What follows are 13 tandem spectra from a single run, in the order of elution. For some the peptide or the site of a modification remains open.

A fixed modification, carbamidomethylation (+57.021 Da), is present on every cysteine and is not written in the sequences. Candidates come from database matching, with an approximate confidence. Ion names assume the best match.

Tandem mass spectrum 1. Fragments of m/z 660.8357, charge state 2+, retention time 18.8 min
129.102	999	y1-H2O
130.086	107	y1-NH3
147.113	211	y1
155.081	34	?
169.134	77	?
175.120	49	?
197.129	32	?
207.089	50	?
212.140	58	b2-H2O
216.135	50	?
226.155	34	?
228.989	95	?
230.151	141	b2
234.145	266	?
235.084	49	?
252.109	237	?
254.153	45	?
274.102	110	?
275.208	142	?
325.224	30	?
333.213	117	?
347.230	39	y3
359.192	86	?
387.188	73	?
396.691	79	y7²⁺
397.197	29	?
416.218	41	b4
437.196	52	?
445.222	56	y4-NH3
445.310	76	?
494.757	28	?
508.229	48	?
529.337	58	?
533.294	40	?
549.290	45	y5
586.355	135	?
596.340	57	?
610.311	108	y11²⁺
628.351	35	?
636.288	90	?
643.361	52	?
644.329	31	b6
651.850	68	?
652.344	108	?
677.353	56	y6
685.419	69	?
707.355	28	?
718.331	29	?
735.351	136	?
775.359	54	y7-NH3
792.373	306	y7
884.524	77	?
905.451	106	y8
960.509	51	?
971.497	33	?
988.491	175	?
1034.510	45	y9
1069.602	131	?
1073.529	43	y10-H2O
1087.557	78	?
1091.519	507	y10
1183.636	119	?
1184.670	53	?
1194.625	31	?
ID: TKGEIDQSDSIK
How sure: 95%
Other possibilities: none

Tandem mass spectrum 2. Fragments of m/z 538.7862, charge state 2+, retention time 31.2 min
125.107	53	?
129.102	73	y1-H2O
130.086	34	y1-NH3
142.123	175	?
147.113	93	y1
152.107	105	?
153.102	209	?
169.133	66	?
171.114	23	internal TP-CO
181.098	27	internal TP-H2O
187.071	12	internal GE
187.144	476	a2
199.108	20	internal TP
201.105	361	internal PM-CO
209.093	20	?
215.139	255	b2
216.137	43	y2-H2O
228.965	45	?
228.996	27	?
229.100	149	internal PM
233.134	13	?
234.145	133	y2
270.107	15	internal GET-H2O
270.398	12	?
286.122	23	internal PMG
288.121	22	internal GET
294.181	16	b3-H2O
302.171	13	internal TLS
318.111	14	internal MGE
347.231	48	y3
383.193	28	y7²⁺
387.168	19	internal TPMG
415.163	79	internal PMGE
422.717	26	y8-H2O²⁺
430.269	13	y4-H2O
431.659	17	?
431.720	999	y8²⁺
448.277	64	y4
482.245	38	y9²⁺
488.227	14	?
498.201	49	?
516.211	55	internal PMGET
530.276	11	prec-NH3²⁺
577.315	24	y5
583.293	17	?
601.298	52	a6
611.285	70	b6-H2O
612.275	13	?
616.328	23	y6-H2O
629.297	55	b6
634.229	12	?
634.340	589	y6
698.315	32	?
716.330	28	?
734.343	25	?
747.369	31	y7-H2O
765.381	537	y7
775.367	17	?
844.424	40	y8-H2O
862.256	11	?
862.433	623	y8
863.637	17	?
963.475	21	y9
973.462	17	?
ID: LTPMGETLSK
How sure: 99%
Other possibilities: none

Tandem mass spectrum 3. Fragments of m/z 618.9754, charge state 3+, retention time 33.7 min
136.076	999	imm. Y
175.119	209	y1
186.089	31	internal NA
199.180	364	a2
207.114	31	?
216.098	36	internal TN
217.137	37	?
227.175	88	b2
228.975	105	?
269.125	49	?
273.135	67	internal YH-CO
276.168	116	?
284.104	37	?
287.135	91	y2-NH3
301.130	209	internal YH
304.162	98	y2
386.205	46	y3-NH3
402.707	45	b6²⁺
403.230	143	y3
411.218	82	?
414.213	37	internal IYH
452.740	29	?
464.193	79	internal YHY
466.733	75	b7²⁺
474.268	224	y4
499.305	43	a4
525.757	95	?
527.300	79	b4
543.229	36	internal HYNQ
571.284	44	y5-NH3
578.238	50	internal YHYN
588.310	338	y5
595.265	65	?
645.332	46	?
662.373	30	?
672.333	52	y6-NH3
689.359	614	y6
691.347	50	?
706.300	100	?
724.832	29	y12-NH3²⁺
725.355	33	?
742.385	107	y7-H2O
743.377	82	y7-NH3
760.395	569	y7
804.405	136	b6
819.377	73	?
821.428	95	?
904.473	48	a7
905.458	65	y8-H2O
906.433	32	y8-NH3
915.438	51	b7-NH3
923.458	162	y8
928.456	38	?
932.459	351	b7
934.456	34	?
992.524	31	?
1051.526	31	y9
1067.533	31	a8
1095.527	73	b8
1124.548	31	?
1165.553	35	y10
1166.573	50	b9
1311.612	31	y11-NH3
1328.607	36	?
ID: LIYHYNQYATNAVER
How sure: 99%
Other possibilities: none

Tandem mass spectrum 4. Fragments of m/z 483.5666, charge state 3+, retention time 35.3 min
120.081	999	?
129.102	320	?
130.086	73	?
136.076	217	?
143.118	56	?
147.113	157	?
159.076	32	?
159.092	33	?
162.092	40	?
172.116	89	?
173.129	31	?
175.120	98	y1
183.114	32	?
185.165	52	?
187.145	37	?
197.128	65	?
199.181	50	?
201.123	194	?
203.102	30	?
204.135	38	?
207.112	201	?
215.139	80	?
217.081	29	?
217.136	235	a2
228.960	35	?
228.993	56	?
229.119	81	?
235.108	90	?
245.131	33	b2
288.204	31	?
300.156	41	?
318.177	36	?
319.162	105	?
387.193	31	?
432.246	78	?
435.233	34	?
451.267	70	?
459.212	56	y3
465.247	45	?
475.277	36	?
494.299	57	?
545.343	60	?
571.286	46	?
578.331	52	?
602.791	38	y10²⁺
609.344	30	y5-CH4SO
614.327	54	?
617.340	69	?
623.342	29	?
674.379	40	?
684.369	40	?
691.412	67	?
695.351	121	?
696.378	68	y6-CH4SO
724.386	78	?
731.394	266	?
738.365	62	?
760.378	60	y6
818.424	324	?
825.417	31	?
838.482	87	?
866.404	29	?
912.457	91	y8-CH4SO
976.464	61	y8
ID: MLDLSESTIHM[Oxidation]R
How sure: 90%
Other possibilities: none

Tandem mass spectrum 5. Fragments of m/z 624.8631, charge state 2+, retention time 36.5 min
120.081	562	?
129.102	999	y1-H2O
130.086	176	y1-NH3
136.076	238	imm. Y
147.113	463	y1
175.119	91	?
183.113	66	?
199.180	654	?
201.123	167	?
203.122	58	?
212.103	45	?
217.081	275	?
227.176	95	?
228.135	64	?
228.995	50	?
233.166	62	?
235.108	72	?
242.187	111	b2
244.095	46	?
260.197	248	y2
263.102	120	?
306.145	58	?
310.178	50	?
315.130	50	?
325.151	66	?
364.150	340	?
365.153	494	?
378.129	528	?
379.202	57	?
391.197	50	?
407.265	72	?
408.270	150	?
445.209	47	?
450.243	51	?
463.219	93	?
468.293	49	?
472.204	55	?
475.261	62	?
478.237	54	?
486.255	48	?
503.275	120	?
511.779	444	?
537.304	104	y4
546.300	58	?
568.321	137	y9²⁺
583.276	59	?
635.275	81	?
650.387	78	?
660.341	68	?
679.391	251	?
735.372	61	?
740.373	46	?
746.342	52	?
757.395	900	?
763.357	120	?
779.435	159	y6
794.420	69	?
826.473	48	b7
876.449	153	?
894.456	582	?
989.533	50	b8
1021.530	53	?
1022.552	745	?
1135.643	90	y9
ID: IKDIIENYLK
How sure: 85%
Other possibilities: IKIDIENYLK, 10%
Two adjacent residues could be the other way round.

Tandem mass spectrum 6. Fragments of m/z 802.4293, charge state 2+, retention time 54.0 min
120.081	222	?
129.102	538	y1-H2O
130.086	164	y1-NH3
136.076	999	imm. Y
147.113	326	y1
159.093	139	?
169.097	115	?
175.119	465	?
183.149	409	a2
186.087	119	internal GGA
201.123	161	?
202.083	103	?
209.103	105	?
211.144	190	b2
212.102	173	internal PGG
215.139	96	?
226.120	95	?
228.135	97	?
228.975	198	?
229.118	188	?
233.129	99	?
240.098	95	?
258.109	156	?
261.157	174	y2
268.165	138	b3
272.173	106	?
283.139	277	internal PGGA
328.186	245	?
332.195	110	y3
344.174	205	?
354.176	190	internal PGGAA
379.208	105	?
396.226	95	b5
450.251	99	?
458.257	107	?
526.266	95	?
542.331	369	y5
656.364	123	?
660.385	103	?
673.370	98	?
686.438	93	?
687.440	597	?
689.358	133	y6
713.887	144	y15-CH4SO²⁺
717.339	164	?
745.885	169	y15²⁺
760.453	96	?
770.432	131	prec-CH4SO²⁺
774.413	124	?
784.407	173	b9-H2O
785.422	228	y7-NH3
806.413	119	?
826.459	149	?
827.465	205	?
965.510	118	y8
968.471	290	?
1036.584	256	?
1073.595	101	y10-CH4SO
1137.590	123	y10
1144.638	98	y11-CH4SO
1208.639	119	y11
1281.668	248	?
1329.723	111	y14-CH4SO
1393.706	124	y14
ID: LPGGAATAYLM[Oxidation]PLANK
How sure: 99%
Other possibilities: none

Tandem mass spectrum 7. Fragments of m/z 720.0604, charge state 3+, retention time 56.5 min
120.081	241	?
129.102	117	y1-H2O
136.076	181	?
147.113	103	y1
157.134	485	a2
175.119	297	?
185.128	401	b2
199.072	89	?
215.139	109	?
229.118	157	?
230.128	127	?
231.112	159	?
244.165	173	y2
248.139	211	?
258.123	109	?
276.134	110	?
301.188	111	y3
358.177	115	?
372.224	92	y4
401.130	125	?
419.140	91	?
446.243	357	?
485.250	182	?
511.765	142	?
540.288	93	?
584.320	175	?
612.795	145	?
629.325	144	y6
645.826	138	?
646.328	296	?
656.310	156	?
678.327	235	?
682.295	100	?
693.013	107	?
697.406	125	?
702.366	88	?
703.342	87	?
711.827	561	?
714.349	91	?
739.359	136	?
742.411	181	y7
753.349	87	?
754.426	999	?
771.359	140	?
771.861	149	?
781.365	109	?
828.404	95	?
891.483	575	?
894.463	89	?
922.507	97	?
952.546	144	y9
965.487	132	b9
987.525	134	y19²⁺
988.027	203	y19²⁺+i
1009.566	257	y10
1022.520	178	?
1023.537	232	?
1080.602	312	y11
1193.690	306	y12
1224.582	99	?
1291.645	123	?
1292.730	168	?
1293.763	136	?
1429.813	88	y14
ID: LAMEGQVHVIAGPLLEQAGPK
How sure: 99%
Other possibilities: none

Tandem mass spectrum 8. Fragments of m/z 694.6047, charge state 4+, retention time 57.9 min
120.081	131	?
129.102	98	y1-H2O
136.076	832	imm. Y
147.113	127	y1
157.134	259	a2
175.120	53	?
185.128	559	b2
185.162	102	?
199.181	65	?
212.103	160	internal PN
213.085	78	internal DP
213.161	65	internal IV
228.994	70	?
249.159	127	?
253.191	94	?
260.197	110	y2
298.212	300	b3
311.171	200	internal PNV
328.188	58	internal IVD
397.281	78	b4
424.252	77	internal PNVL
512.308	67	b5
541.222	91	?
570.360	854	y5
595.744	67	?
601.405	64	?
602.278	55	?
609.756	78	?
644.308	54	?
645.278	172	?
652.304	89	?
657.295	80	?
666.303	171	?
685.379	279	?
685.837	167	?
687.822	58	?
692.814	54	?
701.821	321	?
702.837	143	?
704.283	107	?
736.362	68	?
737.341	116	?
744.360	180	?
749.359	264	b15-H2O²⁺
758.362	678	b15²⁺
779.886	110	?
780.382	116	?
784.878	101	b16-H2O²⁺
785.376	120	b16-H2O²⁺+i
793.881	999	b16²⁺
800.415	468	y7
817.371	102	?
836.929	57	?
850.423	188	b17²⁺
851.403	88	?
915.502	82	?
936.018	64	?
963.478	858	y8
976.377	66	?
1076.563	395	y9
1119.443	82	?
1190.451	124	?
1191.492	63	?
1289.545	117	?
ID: IAIVDVDGHHGDGTQALLYDDPNVLK
How sure: 99%
Other possibilities: none

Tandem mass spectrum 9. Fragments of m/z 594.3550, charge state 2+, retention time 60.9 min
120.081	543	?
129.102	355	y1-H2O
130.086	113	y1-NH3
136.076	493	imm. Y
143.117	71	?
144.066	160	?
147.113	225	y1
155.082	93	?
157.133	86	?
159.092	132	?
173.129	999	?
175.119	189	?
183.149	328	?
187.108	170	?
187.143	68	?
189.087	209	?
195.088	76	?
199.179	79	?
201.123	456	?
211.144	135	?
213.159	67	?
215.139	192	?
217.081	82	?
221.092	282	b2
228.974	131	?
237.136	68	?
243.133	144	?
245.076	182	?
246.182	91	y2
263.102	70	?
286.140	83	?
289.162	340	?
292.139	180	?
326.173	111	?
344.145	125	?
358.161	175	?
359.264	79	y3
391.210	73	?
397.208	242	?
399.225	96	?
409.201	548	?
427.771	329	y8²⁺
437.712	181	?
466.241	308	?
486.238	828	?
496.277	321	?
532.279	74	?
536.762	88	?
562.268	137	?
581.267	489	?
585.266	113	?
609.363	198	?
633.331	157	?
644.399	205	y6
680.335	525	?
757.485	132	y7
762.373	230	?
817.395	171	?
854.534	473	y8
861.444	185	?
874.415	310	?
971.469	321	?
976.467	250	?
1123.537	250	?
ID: YGIPIDAVIVK
How sure: 99%
Other possibilities: none

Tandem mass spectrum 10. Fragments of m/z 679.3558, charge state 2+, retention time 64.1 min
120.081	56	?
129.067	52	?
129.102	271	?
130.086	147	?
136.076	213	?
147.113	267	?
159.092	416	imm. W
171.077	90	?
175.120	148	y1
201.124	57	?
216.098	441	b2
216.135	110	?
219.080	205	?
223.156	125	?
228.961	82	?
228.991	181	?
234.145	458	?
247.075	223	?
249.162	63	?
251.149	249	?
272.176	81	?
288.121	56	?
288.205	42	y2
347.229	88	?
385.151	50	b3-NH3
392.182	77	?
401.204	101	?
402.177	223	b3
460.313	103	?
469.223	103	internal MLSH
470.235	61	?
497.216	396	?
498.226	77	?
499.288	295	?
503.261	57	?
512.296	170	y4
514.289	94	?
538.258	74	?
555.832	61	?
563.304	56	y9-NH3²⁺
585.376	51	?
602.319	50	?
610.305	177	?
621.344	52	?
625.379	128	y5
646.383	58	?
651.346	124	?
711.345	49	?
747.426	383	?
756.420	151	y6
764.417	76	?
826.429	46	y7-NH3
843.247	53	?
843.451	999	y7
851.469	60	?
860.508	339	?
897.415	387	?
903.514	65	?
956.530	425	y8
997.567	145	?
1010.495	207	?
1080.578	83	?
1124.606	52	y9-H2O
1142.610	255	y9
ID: TNWLSMLSHLR
How sure: 99%
Other possibilities: none

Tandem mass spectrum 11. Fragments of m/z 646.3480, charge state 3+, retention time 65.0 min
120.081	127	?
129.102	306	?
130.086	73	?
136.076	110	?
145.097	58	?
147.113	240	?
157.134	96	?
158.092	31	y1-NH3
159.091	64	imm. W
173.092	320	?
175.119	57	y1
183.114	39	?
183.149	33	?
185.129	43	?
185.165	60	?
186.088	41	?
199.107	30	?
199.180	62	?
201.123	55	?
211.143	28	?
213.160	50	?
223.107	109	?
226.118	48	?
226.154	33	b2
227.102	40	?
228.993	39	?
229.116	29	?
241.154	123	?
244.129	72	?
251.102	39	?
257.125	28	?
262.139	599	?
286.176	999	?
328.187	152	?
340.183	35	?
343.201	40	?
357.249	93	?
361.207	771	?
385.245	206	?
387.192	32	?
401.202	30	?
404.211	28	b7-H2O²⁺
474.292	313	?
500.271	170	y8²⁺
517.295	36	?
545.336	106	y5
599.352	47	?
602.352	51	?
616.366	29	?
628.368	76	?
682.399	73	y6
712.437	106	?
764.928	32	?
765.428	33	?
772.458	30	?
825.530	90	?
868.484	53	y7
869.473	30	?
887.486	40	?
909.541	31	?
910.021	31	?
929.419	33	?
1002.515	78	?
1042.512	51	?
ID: KPELIEDLMWHTVGLR
How sure: 90%
Other possibilities: none

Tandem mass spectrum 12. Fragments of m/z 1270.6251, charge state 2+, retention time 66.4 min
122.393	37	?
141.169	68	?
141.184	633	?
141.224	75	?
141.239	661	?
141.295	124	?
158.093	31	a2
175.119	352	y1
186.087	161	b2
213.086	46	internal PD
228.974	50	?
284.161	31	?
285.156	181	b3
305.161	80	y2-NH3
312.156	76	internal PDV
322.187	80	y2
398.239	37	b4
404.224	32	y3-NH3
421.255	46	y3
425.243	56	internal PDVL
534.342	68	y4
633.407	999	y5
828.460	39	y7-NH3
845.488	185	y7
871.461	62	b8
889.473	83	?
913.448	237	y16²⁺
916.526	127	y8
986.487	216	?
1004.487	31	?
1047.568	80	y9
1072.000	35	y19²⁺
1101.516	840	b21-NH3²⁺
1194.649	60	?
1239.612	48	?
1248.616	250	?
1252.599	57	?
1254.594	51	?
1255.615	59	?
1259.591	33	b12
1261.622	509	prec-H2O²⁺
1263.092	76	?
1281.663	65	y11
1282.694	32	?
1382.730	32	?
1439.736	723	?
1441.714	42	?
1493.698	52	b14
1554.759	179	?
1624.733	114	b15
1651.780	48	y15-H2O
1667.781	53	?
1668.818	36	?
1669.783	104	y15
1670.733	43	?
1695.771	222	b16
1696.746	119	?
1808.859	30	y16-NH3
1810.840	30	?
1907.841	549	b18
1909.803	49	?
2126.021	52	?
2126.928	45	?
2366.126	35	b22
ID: GQVISTEREDGSSFMAPDVLVFR
How sure: 55%
Other possibilities: GQVISTERDEGSSFMAPDVLVFR, 40%
Two adjacent residues could be the other way round.

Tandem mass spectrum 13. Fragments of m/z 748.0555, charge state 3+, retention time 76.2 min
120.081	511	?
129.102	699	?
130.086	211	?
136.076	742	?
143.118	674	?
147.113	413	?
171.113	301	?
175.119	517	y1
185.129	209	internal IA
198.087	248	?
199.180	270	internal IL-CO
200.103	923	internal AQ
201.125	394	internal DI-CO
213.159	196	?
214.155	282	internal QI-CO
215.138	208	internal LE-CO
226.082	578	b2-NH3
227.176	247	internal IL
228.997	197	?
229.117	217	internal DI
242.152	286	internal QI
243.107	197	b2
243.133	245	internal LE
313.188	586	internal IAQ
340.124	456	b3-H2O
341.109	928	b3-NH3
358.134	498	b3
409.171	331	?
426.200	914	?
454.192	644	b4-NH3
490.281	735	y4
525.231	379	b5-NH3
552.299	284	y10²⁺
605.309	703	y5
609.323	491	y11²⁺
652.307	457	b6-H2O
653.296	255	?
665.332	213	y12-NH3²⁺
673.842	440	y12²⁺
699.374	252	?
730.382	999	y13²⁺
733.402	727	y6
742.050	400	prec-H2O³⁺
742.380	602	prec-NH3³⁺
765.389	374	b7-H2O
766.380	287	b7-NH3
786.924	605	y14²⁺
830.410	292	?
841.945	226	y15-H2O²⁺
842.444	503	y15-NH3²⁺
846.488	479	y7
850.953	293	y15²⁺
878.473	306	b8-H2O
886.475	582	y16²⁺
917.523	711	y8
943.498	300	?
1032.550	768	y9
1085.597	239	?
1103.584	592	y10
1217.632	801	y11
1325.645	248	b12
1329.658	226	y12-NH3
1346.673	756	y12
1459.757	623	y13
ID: QNDIAQILENADALKDALMR
How sure: 99%
Other possibilities: none

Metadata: Enzyme: trypsin. Run on Orbitrap Exploris 480, fragmented with HCD.